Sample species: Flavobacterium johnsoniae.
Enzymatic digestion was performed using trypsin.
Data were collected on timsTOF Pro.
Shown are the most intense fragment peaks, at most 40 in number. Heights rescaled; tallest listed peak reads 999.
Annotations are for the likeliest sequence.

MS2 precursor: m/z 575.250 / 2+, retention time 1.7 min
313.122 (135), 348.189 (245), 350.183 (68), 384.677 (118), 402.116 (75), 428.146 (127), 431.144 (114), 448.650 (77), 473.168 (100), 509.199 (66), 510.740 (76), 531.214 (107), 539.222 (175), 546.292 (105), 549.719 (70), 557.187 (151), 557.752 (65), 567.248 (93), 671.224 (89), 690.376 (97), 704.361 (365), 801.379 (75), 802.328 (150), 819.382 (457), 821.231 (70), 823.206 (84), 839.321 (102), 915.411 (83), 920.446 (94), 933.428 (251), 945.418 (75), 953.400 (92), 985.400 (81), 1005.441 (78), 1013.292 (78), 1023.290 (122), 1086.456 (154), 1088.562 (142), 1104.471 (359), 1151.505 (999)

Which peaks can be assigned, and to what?
y3 = 348.189; b4-H2O = 428.146; NDEN internal = 473.168; y9 2+ = 510.740; b5-H2O = 557.187; b6-H2O = 671.224; y6 = 704.361; y7-H2O = 801.379; b7 = 802.328; y7 = 819.382; y8-H2O = 915.411; y8 = 933.428; b9-H2O = 985.400

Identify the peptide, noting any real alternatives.
ESNDENINSK - 90%